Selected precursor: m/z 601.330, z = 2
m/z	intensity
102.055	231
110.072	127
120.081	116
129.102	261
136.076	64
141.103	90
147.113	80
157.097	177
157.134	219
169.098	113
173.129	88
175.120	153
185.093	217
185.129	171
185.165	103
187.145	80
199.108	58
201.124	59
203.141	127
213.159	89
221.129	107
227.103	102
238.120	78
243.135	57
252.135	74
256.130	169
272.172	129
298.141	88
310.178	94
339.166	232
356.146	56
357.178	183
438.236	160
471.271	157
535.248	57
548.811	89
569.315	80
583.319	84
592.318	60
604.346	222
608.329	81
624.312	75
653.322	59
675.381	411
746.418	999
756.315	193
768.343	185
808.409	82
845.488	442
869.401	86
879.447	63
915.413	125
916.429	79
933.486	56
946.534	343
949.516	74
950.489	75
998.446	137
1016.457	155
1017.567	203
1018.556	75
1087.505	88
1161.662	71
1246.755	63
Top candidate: SPATVAASALTGR - probable, 90%
Elemental formula: C50H88N16O18
Matched intensity: 53%
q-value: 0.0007
Protein match: 3-isopropylmalate dehydratase large subunit (leuC, A0A1M6ISZ5)
Protein positions: 397-409
Termini: one end was not made by the enzyme
Fragment ions: internal-PA-CO at 141.103 | a2 at 157.097 | internal-AL-CO at 157.134 | internal-PA at 169.098 | internal-TV-CO at 173.129 | y1 at 175.120 | b2 at 185.093 | internal-AL at 185.129 | internal-TV at 201.124 | b3-H2O at 238.120 | b3 at 256.130 | b4-H2O at 339.166 | b4 at 357.178 | b5-H2O at 438.236 | y12-H2O++ at 548.811 | y6 at 604.346 | y7 at 675.381 | y8 at 746.418 | y9 at 845.488 | y10 at 946.534 | y11 at 1017.567

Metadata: Sample from Desulfofundulus sp. TPOSR. Conditions of this sample: strain: TPOSR (DSM 110707); genome: GCF_011393055.1; material: cells; treatment: lactate (20 mM) as electron donor; time: mid-exponential phase. For digestion, trypsin was used. Peptides were fragmented with HCD and the spectra were recorded on Orbitrap Exploris 480.